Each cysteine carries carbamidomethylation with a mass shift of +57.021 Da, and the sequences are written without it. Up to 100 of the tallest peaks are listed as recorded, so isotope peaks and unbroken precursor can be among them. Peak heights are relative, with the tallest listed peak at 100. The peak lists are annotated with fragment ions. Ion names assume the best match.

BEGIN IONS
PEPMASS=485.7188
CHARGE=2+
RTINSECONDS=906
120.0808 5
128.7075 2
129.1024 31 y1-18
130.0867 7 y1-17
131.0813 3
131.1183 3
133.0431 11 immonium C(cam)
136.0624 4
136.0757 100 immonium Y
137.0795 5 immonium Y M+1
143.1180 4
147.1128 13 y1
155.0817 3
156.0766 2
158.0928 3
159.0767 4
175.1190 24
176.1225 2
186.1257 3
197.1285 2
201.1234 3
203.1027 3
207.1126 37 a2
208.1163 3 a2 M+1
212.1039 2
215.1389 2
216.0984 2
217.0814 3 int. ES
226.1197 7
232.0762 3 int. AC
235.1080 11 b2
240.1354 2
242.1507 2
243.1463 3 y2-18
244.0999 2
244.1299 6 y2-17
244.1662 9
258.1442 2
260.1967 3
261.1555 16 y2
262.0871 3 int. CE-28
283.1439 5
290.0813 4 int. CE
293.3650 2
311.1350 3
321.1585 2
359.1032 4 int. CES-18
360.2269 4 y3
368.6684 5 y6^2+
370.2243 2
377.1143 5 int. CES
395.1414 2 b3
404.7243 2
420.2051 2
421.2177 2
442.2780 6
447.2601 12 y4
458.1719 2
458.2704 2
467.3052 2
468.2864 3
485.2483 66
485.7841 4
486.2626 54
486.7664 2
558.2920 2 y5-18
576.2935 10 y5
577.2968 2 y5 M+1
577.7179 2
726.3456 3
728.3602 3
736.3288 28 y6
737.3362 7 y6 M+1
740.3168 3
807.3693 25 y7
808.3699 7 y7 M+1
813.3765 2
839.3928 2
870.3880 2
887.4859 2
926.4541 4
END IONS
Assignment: YACESVNK (firm)
Mods: only the fixed ones; Monoisotopic mass: 969.4226 Da; Explained intensity: 56%; Neutral mass: 969.423 Da; Order not shown by the fragments: none

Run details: Peptides were produced with trypsin as the protease. The spectra come from LTQ Orbitrap, and fragmentation was by HCD.